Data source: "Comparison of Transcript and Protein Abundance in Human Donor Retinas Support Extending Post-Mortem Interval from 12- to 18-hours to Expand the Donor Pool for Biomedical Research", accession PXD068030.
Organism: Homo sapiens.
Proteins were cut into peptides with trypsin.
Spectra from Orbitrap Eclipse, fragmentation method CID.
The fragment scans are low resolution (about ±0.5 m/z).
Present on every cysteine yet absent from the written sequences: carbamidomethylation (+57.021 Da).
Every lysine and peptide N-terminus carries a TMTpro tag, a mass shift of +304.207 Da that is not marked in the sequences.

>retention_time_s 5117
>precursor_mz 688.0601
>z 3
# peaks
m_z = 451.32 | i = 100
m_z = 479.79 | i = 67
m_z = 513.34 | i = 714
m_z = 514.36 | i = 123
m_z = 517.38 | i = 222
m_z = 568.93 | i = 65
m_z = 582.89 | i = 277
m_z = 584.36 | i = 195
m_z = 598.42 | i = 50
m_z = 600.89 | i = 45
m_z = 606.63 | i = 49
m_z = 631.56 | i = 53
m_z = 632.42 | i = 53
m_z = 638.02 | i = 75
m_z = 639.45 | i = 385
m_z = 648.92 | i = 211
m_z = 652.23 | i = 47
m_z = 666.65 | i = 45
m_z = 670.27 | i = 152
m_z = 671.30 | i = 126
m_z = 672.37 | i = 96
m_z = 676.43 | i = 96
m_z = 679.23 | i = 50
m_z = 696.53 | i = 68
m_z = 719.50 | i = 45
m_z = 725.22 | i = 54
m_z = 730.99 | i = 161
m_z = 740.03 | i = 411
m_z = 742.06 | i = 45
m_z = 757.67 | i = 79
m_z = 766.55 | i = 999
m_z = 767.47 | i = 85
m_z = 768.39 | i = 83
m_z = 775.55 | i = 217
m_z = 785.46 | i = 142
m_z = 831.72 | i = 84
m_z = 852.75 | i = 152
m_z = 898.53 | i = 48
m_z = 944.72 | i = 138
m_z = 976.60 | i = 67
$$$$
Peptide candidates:
  TSLLGSIGMLNSAPQLR | 99%
PTMs: only the fixed ones
Molecular formula: C83[13C]7H157N23[15N]2O27S
Monoisotopic mass: 2061.1577 Da
Mass error: +0.4 ppm
Backbone bonds with an ion: 9 of 16
Source protein: WD repeat-containing protein 7 (WDR7, Q9Y4E6)
Protein positions: 1426-1442
Species: Homo sapiens
Observed mass: 2061.158 Da
Specificity: one end was not made by the enzyme
Peaks accounted for: y4 at 513.34, y4 iso1 at 514.36, b8(2+) at 517.38, b9(2+) at 582.89, y5 at 584.36, b10(2+) at 639.45, b11(2+) at 696.53, b4 at 719.50, b12-H2O(2+) at 730.99, b12(2+) at 740.03, b13-H2O(2+) at 766.55, b13(2+) at 775.55, y7 at 785.46, y8 at 898.53, b16(2+) at 944.72, b7 at 976.60